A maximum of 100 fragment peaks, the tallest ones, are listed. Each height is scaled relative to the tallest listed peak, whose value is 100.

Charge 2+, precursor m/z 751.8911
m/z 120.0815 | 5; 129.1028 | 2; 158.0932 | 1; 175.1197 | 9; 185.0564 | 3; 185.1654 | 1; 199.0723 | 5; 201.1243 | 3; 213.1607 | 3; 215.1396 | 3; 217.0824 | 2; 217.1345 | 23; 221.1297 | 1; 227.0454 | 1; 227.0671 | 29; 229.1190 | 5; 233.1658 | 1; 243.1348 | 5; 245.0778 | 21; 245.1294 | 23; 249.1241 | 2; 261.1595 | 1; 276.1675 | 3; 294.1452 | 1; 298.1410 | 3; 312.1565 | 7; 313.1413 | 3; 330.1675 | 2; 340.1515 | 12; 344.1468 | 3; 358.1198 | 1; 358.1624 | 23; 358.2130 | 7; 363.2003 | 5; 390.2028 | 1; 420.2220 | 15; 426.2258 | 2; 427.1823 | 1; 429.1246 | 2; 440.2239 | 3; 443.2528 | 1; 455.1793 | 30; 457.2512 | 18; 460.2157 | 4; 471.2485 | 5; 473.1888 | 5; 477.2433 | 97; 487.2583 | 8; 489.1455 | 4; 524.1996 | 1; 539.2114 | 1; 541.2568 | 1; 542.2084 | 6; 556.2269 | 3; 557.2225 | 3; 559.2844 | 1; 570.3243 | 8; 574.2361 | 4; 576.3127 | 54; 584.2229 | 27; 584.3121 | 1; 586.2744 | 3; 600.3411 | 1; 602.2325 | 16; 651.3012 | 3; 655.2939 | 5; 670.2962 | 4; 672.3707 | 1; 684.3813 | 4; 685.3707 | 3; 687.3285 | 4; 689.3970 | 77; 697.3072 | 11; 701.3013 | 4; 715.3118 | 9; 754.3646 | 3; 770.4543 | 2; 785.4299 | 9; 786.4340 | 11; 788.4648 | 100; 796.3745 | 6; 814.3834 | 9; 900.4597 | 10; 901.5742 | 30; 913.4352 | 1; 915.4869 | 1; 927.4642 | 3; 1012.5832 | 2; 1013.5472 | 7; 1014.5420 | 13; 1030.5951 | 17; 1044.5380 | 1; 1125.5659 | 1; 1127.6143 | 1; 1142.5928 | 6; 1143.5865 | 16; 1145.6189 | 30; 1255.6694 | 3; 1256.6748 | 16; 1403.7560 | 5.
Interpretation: (+42.01)-SDIDEIVLVGGSTR (0.99)
Mods: acetylation on the N-terminus | Error: +3.5 ppm | Intensity explained: 67% | Protein match: Endoplasmic reticulum chaperone BiP (HSPA5, P11021) | Protein's organism: Homo sapiens
Annotation: y1+ at 175.1197 | y2+ at 276.1675 | y3+ at 363.2003 | y4+ at 420.2220 | y5+ at 477.2433 | y6+ at 576.3127 | y7+ at 689.3970 | y8+ at 788.4648 | y10+ at 1030.5951 | y11+ at 1145.6189 | b2+ at 245.0778 | b3+ at 358.1624 | b4+ at 473.1888 | b5+ at 602.2325 | b6+ at 715.3118 | b7+ at 814.3834 | b8+ at 927.4642 | y1-NH3+ at 158.0932 | y5-NH3+ at 460.2157 | y6-NH3+ at 559.2844 | y7-NH3+ at 672.3707 | y8-H2O+ at 770.4543 | y10-H2O+ at 1012.5832 | y11-H2O+ at 1127.6143 | b2-H2O+ at 227.0671 | b3-H2O+ at 340.1515 | b4-H2O+ at 455.1793 | b5-H2O+ at 584.2229 | b6-H2O+ at 697.3072 | b7-H2O+ at 796.3745 | a2+ at 217.0824 | a3+ at 330.1675 | a5+ at 574.2361 | int IV-CO at 185.1654 | int DI-CO at 201.1243 | int IV at 213.1607 | int EI-CO at 215.1396 | int DI at 229.1190 | int EI at 243.1348 | int DID at 344.1468 | int IDEI at 471.2485

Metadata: The material is from Homo sapiens. The protein sample was treated with trypsin for digestion. Fragmentation was carried out by HCD.